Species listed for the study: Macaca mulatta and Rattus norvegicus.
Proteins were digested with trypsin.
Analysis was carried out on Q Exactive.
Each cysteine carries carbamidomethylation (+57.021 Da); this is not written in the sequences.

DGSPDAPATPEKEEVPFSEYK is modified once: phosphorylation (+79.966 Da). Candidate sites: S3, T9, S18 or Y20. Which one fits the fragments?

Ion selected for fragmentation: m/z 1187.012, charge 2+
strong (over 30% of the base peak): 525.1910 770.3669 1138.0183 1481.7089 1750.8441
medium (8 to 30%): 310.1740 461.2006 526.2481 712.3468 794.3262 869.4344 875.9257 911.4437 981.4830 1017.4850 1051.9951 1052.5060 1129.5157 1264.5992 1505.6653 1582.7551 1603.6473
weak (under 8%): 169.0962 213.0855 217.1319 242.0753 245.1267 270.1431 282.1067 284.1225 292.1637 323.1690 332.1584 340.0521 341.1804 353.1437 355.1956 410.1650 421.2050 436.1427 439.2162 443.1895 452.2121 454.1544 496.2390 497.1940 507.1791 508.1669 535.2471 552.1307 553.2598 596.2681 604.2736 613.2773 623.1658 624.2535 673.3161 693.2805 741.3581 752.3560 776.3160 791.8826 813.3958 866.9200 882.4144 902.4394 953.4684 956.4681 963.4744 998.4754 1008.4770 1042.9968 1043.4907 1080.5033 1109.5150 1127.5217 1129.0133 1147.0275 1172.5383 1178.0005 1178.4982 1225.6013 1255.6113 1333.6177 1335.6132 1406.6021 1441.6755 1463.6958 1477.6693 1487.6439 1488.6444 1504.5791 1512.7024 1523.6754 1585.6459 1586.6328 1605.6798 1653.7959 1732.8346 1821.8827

The modification must be on S3, not on T9, to fit y16++ at 911.4437, y18++ at 1017.4850 and y15 at 1750.8441. On the basis of y6 at 770.3669, y12 at 1481.7089 and y15 at 1750.8441, the site that fits is S3, not S18. Fits S3, not Y20: y6 at 770.3669, y12 at 1481.7089 and y15 at 1750.8441. The site turns out to be S3: DGS(ph)PDAPATPEKEEVPFSEYK.

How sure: 0.99
Peak assignments: 770.3669 [y6], 1481.7089 [y12], 1138.0183 [parent-H3PO4++], 525.1910 [b6-H3PO4], 1750.8441 [y15], 911.4437 [y16++], 1017.4850 [y18++], 875.9257 [y15++], 310.1740 [y2], 1505.6653 [b15-H3PO4], 1052.5060 [y19-H3PO4++ isotope], 526.2481 [y4], 712.3468 [internal-PEKEEV], 794.3262 [b9-H3PO4], 869.4344 [y7], 1582.7551 [y13], 1603.6473 [b15], 1051.9951 [y19-H3PO4++], 461.2006 [internal-PFSE], 1255.6113 [y10], 1127.5217 [y9], 284.1225 [internal-PDA], 270.1431 [internal-PAT], 752.3560 [y6-H2O], 1080.5033 [y20-H3PO4++], 998.4754 [y8], 693.2805 [b8-H3PO4], 1008.4770 [y18-H2O++], 454.1544 [b5-H3PO4], 552.1307 [b5], 439.2162 [y3], 1463.6958 [y12-H2O], 741.3581 [y12++], 866.9200 [y15-H2O++], 421.2050 [y3-H2O], 1653.7959 [y14], 623.1658 [b6], 902.4394 [y16-H2O++], 1732.8346 [y15-H2O], 1178.4982 [parent-NH3++], 553.2598 [internal-PDAPAT], 169.0962 [internal-AP], 355.1956 [internal-PEK], 791.8826 [y13++], 213.0855 [internal-PD], 1406.6021 [b14-H3PO4], 673.3161 [y5], 1821.8827 [y16], 245.1267 [internal-PF], 340.0521 [b3], 332.1584 [internal-PFS], 341.1804 [internal-APAT], 1504.5791 [b14], 217.1319 [internal-PF-CO], 1178.0005 [parent-H2O++], 292.1637 [y2-H2O], 452.2121 [internal-PDAPA], 242.0753 [b3-H3PO4], 496.2390 [internal-PATPE], 1585.6459 [b15-H2O], 613.2773 [internal-PEKEE], 1109.5150 [y9-H2O]